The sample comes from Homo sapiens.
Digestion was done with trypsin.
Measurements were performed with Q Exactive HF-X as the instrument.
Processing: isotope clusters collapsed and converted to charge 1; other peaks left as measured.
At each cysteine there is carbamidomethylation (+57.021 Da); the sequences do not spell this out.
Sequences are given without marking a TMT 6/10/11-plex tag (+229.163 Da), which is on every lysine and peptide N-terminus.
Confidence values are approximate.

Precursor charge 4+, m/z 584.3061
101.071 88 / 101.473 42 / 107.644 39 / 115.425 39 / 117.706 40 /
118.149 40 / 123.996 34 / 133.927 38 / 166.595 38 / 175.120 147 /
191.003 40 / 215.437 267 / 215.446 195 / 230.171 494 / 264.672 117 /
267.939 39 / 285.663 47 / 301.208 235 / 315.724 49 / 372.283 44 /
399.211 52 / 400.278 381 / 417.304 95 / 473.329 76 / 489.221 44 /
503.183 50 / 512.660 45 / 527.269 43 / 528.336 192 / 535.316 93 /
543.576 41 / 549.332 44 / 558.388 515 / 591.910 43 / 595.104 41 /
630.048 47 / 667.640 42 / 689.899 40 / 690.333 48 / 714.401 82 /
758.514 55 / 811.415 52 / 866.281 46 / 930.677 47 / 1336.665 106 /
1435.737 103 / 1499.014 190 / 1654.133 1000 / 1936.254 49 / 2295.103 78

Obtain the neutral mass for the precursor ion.
Neutral mass: 2333.195 Da; formula: (m/z − 1.00728) × 4.

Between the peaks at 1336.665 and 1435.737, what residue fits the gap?
The gap comes to 99.072. The residue that fits is valine (V), residue mass 99.068.

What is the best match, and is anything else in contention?
AVQADGQVKECYQSHR
Confidence: 0.99
Alternatives: none

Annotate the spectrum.
101.071 imm(Q)
175.120 y(1)
230.171 intact tag
301.208 b(1)
372.283 a(2)
399.211 y(3)
400.278 b(2)
527.269 y(4)
528.336 b(3)
690.333 y(5)
714.401 b(5)
1336.665 y(8)
1435.737 y(9)

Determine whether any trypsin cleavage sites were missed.
1, after K9.